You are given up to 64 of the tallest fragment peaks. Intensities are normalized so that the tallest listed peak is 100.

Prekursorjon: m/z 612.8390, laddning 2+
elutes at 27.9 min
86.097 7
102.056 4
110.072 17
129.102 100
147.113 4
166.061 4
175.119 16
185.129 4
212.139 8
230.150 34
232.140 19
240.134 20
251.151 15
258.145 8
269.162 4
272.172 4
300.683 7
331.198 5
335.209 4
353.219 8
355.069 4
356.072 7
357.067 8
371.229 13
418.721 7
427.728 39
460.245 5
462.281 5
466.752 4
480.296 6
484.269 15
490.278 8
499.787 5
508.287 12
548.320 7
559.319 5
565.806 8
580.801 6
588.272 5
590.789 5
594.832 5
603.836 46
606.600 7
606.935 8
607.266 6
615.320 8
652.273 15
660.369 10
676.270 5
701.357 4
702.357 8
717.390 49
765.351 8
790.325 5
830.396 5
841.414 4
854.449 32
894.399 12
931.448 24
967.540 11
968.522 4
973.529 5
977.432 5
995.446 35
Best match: EKLHGTVVEGR (0.99)
Calculated mass: 1223.6622 Da | Mass error: +1.0 ppm | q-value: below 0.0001 | Neutral mass: 1223.663 Da
Peak annotations: immonium L/I 86.097, a1 102.056, immonium H 110.072, y1 175.119, a2 230.150, y2 232.140, b2-H2O 240.134, internal LH 251.151, b2 258.145, b3-H2O 353.219, b3 371.229, y8-H2O^2 418.721, y8^2 427.728, a4 480.296, y9^2 484.269, b4-H2O 490.278, b4 508.287, y10^2 548.320, y5 559.319, precursor-H2O^2 603.836, y6 660.369, y7 717.390, y8 854.449, y9 967.540
Probably co-isolated: TKTEISEM[Oxidation]NR [z=2] - b3 331.198, y5 652.273, y6 765.351, y7 894.399, y8 995.446

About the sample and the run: Species listed for the study: Homo sapiens and Mus musculus. Proteins were proteolysed with trypsin. Acquisition instrument: Q Exactive.